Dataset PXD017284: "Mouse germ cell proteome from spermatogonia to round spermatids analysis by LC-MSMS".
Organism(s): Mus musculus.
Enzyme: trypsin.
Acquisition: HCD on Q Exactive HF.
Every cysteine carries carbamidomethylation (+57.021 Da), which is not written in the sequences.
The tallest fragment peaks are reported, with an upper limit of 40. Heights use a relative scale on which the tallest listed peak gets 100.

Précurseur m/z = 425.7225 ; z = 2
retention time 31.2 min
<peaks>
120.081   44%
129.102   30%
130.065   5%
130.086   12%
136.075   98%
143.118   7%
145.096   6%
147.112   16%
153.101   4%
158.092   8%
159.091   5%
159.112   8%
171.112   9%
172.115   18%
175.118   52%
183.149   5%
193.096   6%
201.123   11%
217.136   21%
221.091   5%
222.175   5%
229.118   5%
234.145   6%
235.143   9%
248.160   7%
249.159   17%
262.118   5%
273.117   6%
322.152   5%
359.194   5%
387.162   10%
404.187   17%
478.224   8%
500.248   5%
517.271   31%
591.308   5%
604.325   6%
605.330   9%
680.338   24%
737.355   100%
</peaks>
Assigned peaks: y1 +R (175.118), y3 +ND (404.187), y4 +L (517.271), y5 +Y (680.338), y6 +G (737.355), b2 +IG (171.112), y1-NH3 (158.092), y2-NH3 (273.117), y3-NH3 (387.162), y4-NH3 (500.248), b2-H2O (153.101), a2 (143.118), internal GY-CO (193.096), internal GY (221.091), Imm-Y (136.075)
Leading candidate: IGYLNDR
Posterior probability: 0.99
Modifications: none | Molecular formula: C37H59N11O12 | Calculated monoisotopic mass: 849.4345 Da | Share of listed intensity explained: 58% | Backbone bonds with an ion: 5 of 6 | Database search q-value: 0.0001 | From protein: Cytosolic 5'-nucleotidase 3A (Nt5c3a, Q9D020) | Protein positions: 292-298 | Measured neutral mass: 849.430 Da | Order taken from the database: N5-D6